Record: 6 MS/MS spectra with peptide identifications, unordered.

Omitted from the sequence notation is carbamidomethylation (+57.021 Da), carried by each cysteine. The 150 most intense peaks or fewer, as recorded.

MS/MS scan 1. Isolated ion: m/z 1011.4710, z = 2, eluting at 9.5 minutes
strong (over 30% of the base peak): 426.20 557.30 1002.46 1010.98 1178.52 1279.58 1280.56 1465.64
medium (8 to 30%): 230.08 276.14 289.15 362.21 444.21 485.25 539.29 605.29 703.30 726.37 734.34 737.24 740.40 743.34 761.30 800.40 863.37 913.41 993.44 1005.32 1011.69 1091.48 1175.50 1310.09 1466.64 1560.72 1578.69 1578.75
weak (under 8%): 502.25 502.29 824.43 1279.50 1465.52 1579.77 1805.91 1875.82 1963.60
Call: DNLTLWTSDLEEGGEQSK
Conf.: 99%
What each peak is: 1465.64 is y13, 1279.58 is y12, 1178.52 is y11, 557.30 is b5, 426.20 is b4-H2O, 1002.46 is p-H2O^2+, 913.41 is b8-H2O, 444.21 is b4, 605.29 is y6, 726.37 is b6-NH3, 863.37 is y8, 1578.75 is y14, 1091.48 is y10, 230.08 is b2, 362.21 is y3, 539.29 is b5-H2O, 734.34 is y7, 1466.64 is y13 13C, 1560.72 is y14-H2O, 1875.82 is b17, 1579.77 is y14 13C

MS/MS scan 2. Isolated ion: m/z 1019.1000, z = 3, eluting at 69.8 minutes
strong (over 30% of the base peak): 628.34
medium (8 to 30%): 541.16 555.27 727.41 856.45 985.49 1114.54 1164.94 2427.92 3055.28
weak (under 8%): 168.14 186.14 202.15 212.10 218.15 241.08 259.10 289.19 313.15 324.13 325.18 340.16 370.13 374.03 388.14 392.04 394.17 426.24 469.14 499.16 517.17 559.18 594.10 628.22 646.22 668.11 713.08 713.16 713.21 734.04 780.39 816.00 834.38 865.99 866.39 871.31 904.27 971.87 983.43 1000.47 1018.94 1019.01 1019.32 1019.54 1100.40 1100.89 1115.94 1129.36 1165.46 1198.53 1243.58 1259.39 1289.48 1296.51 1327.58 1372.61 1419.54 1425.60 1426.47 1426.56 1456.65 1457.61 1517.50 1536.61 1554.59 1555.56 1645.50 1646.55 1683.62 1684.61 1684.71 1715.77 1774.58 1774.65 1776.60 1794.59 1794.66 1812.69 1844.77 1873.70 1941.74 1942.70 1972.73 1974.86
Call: TPNIEPQGYS(ph)EEEEEEEEEVPAGNAAK
Conf.: 90%
What each peak is: 628.34 is y7, 555.27 is b5, 727.41 is y8, 2427.92 is b20, 3055.28 is p, 985.49 is y10, 856.45 is y9, 1114.54 is y11, 1812.69 is b15, 388.14 is int(EEE), 1683.62 is b14, 1000.47 is b9, 1554.59 is b13, 259.10 is int(EE), 426.24 is b4, 241.08 is int(EE-H2O), 370.13 is int(EEE-H2O), 1327.58 is b12-H3PO4, 517.17 is int(EEEE), 1198.53 is b11-H3PO4, 780.39 is b7, 1243.58 is y12, 983.43 is b9-NH3, 1296.51 is b11, 289.19 is y3, 340.16 is int(PAGN), 1536.61 is b13-H2O, 1941.74 is b16, 1372.61 is y13, 1456.65 is b13-H3PO4, 1555.56 is b13 13C, 212.10 is int(PN), 218.15 is y2, 1684.61 is b14 13C, 313.15 is b3, 1794.66 is b15-H2O

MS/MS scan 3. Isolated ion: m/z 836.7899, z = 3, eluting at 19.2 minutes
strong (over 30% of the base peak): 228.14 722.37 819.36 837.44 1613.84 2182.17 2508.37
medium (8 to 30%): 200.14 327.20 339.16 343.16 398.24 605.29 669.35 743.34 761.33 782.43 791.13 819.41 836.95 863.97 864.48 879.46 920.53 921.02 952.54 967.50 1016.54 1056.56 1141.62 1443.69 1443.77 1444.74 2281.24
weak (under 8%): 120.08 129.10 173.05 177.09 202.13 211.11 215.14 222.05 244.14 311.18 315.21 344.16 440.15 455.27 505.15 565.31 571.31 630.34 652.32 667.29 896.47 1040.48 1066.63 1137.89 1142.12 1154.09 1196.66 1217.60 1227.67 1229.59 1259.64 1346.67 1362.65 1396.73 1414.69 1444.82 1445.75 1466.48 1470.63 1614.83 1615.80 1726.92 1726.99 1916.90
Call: NIVAGDVLIGLPSSGVHSNGFSLVR
Conf.: 99%
What each peak is: 1613.84 is y16, 722.37 is y14^2+, 2508.37 is p, 228.14 is b2, 2182.17 is y22, 1443.77 is y14, 327.20 is b3, 200.14 is a2, 669.35 is b7, 398.24 is b4, 921.02 is y18^2+ 13C, 2281.24 is y23, 1016.54 is y9, 952.54 is b10, 864.48 is y17^2+ 13C, 879.46 is y8, 920.53 is y18^2+, 343.16 is int(VAGD), 782.43 is b8, 863.97 is y17^2+, 120.08 is imm(F), 630.34 is y12^2+, 652.32 is b7-NH3, 1259.64 is y12, 1346.67 is y13, 455.27 is b5, 1614.83 is y16 13C, 173.05 is int(GD), 211.11 is b2-NH3, 1726.92 is y17

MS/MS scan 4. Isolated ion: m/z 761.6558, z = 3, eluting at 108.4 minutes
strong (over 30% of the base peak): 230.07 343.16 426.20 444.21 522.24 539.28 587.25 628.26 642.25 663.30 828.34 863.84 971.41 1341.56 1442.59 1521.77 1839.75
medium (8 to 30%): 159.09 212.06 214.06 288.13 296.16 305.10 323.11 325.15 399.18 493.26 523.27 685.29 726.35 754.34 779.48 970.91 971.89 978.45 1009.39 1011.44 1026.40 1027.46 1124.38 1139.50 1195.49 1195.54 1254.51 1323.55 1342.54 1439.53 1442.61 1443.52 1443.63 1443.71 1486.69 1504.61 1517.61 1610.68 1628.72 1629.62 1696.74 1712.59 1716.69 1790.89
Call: DNLTLWTSDIS(ph)EEGGDDAHK
Conf.: 98%
What each peak is: 863.84 is y15^2+, 230.07 is b2, 444.21 is b4, 343.16 is b3, 426.20 is b4-H2O, 539.28 is b5-H2O, 1839.75 is y16, 971.41 is y17^2+ 13C, 828.34 is y8, 1341.56 is y13-H3PO4, 1442.61 is y14-H3PO4, 1254.51 is y12-H3PO4, 159.09 is imm(W), 212.06 is b2-H2O, 685.29 is y18^3+, 726.35 is b6-NH3, 970.91 is y17^2+, 1124.38 is y10, 1139.50 is y11-H3PO4, 1026.40 is y10-H3PO4, 288.13 is int(WT), 325.15 is b3-H2O, 978.45 is y18-H3PO4^2+, 1027.46 is y18^2+, 1439.53 is y13, 1443.63 is y14-H3PO4 13C, 1486.69 is b13-H3PO4, 1628.72 is y15-H3PO4

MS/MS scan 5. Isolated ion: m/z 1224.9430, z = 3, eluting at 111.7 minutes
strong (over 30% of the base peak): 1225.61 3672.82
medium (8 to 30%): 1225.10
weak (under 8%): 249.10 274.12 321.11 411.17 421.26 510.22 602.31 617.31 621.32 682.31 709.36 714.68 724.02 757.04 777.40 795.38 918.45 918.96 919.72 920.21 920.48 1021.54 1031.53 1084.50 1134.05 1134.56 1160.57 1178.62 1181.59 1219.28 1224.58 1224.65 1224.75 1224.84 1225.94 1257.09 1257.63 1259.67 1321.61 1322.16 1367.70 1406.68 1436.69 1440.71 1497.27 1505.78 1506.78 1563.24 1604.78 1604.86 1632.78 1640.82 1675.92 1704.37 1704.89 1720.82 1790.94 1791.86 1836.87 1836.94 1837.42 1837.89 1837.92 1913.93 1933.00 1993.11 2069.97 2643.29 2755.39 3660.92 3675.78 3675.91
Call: HEGSVATIGITDHAQDHLGEVVFVELPEANSSVSK
Conf.: 90%
What each peak is: 3672.82 is p, 918.45 is y9, 1160.57 is y11, 2755.39 is b26, 1259.67 is y12, 1031.53 is y10, 1406.68 is y13, 1257.09 is b24^2+, 1181.59 is b12, 1134.56 is b22^2+ 13C, 1219.28 is p-NH3^3+, 795.38 is b8, 1790.94 is y17, 1134.05 is b22^2+, 510.22 is b5, 1084.50 is b21^2+, 1632.78 is b16, 1604.86 is y15, 777.40 is b8-H2O, 1321.61 is b25^2+, 621.32 is y6, 1505.78 is y14, 411.17 is b4, 682.31 is b7, 249.10 is b2-H2O, 1506.78 is y14 13C

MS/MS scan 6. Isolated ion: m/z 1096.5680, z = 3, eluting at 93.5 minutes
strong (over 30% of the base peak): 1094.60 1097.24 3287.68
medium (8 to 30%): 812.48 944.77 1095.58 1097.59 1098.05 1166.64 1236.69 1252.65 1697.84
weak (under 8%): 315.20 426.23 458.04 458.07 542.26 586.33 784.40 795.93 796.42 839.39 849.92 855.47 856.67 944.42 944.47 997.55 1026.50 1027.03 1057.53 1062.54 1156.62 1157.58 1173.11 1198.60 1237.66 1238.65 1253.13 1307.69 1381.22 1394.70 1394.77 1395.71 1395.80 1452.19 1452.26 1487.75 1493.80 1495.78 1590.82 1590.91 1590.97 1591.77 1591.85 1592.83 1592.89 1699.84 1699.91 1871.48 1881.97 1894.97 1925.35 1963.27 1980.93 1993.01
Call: RNVTDLIMNVGAGGGGGGAPVSAAAPAAAGGAAAAAPAK
Conf.: 90%
What each peak is: 3287.68 is p, 1094.60 is y14, 1697.84 is b19, 1236.69 is y16, 812.48 is b7, 1252.65 is b29^2+, 1156.62 is b10, 795.93 is y20^2+, 796.42 is y20^2+ 13C, 1307.69 is y17, 855.47 is y11, 997.55 is y13, 1026.50 is b23^2+, 1057.53 is b9, 315.20 is y3, 784.40 is y10, 1173.11 is y31^2+, 1238.65 is y32^2+, 1253.13 is b29^2+ 13C, 1394.77 is y18, 1493.80 is y19, 1590.82 is y20, 1495.78 is b16-NH3, 1980.93 is b22

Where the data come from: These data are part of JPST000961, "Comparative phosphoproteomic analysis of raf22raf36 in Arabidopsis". The sample originates from Arabidopsis thaliana. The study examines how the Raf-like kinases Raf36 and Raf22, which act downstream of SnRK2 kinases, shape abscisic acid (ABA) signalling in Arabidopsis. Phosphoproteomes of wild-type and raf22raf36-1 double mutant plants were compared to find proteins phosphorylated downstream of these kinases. Enzyme: trypsin. The instrument in this experiment was TripleTOF 5600.